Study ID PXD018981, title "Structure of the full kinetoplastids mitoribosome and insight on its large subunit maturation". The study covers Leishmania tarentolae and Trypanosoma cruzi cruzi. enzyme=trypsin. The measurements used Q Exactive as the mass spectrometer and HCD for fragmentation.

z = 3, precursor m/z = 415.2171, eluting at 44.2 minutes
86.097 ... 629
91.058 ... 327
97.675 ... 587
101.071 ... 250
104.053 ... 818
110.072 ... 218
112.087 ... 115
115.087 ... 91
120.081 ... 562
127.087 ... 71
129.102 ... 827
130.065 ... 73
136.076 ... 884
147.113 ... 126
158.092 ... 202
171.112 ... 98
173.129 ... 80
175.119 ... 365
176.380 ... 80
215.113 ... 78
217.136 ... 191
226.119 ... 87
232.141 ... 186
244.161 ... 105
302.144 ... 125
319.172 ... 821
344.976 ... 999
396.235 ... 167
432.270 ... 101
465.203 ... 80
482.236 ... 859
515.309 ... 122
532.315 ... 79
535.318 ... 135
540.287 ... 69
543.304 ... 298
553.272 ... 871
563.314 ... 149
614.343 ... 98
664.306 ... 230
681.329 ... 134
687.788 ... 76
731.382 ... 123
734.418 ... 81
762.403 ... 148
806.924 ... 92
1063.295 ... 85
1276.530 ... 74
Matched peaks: 175.119 y1 +R; 232.141 y2 +G; 319.172 y3 +S; 482.236 y4 +Y; 553.272 y5 +A; 681.329 y6 +Q; 432.270 b3 +RKF; 563.314 b4 +M; 762.403 b6 +QA; 158.092 y1-NH3; 215.113 y2-NH3; 302.144 y3-NH3; 664.306 y6-NH3; 535.318 a4; 101.071 Imm-Q; 104.053 Imm-M; 112.087 Imm-R-NH3; 120.081 Imm-F; 136.076 Imm-Y
Match: RKFMQAYSGR, firm
Modified residues: none; Molecular formula: C54H86N18O14S; Precursor error: +0.2 ppm; Cleavages seen: 7 of 9; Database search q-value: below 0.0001; Protein match: Uncharacterized protein (LtaPh_0700700, A0A640K9E5); Neutral mass: 1242.629 Da